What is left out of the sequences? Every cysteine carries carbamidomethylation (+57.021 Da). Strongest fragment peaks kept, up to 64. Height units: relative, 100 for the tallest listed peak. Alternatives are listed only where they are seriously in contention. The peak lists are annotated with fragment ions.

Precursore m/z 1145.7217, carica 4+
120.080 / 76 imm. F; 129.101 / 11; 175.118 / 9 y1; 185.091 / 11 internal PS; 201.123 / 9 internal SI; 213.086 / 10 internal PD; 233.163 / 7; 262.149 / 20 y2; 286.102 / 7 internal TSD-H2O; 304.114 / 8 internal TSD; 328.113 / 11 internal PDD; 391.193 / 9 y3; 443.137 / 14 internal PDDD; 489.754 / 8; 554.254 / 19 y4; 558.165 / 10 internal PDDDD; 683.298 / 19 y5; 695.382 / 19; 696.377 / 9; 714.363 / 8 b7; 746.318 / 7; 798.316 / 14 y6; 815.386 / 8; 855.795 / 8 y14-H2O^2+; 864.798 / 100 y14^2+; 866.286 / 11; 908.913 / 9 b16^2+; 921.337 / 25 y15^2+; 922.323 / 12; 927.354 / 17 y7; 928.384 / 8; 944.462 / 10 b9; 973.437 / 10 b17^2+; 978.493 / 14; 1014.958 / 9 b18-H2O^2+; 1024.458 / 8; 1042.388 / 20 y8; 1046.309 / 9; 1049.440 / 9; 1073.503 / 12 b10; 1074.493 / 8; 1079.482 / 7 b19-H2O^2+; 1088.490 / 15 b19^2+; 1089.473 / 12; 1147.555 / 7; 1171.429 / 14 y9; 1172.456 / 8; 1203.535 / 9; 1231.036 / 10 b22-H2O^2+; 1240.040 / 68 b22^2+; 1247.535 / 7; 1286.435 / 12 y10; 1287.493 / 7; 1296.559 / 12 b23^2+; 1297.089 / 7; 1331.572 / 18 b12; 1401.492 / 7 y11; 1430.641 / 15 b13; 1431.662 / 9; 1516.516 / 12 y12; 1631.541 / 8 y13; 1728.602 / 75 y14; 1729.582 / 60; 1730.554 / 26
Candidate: VPSISTETEEEEVKEEETETSDLFLPDDDDEDEDEYESR
Estimated confidence: very strong, 99%
Other contenders: -
PTMs: none
Molecular formula: C189H283N43O89
Error: -7.9 ppm
Cleavages seen: 25 of 38
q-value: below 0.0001
Source protein: RNA-binding protein 27 (RBM27, Q9P2N5)
Species: Homo sapiens
Measured neutral mass: 4578.858 Da

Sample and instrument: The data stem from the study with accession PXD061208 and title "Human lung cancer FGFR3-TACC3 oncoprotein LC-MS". The sample was taken from Homo sapiens. The sample: strain: A549; material: cell lysate immunoprecipitate; extract: anti-FLAG immunoprecipitation. Protease for the digest: trypsin. These are HCD spectra acquired on Orbitrap Exploris 480.